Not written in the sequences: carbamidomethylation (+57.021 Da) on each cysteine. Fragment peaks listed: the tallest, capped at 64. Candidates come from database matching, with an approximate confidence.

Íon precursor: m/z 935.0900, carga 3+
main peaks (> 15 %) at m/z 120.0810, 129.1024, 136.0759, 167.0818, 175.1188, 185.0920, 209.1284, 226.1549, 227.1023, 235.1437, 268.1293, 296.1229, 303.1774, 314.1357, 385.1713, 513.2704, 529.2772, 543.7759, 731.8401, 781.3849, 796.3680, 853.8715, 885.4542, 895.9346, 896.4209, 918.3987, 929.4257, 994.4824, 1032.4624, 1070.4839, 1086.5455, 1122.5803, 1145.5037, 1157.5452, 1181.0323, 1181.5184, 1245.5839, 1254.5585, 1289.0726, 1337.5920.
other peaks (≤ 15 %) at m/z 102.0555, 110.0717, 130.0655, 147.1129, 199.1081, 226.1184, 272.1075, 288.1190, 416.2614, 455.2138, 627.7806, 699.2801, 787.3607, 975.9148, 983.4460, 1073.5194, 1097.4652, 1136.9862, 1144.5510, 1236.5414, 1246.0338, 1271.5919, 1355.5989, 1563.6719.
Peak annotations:
m/z 175.1188: y1
m/z 303.1774: y2
m/z 529.2772: y4
m/z 1086.5455: y8
m/z 543.7759: y8^2
m/z 731.8401: y12^2
m/z 796.3680: y13^2
m/z 853.8715: y14^2
m/z 918.3987: y15^2
m/z 975.9148: y16^2
m/z 1032.4624: y17^2
m/z 1145.5037: y19^2
m/z 1181.0323: y20^2
m/z 1289.0726: y22^2
m/z 1337.5920: y23^2
m/z 226.1549: b2
m/z 513.2704: b5
m/z 787.3607: y13-H2O^2
m/z 1136.9862: y19-NH3^2
m/z 1236.5414: y21-H2O^2
m/z 209.1284: b2-NH3
m/z 167.0818: int. PS-H2O
m/z 185.0920: int. PS
m/z 199.1081: int. PE-CO
m/z 227.1023: int. PE
m/z 288.1190: int. SEA
m/z 296.1229: int. PSE-H2O
m/z 314.1357: int. PSE
m/z 385.1713: int. PSEA
m/z 455.2138: int. PELD
m/z 699.2801: int. PELDED
m/z 102.0555: imm(E)
m/z 120.0810: imm(F)
First choice: KPSEAPELDEDEGFGDWSQRPEQR at M+1 [good]
Modifications: none; Molecular formula: C119H176N34O45; Monoisotopic mass: 2801.2529 Da; Source protein: Lymphocyte-specific protein 1 (LSP1, P33241); Position in protein: 68-91; Stretches of unproven order: S3-E4, P6-E7, G13-D16, W17-R20, P21-E22

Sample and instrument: Species sampled: Homo sapiens. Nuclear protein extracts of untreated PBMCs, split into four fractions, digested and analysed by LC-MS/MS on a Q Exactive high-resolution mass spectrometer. Experimental condition: material: peripheral blood mononuclear cells; treatment: untreated control; extract: nuclear proteins; method: Q Exactive LC-MS/MS. The spectra were recorded with HCD fragmentation.